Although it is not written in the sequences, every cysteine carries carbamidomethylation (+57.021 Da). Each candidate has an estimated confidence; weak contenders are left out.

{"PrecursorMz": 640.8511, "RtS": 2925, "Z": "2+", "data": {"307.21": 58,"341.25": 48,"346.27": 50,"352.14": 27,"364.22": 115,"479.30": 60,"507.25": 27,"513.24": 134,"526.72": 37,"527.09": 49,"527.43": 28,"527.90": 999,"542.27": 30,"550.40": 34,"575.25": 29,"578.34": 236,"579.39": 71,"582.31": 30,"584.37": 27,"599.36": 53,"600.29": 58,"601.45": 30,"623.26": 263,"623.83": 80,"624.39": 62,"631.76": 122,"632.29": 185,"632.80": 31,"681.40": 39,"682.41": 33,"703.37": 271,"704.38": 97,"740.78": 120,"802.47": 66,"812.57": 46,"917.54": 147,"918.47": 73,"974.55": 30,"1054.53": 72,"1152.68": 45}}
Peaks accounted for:
y2: 307.21
y4: 507.25
y6: 703.37
y6++: 352.14
y7: 802.47
y8: 917.54
y9: 1054.53
y9++: 527.90
y10++: 584.37
b3: 364.22
b4: 479.30
b5: 578.34
b9: 974.55
b3-H2O: 346.27
a5: 550.40
p-H2O++: 631.76
b5 M+1: 579.39
y6 M+1: 704.38
y8 M+1: 918.47
Call: LIHDVPVTVCK
ID confidence: confident, 99%
Close rivals: none close
Molecular formula: C57H97N15O16S | Calculated monoisotopic mass: 1279.6958 Da | Precursor mass error: -6.4 ppm | Intensity explained: 64% | From protein: Amine oxidase (AB1Y20_014544, A0AB34IAU5) | Position in protein: 155-165 | Order taken from the database: P6-V7, T8-V9, C10-K11

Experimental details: Sample species: Prymnesium parvum. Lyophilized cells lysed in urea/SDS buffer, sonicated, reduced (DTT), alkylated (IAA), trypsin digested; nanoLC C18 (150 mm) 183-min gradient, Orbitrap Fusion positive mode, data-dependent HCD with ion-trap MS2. The protein sample was treated with trypsin for digestion. Mass spectrometer: Orbitrap Fusion. Fragmentation method: CID. The fragment scans are low resolution (about ±0.5 m/z).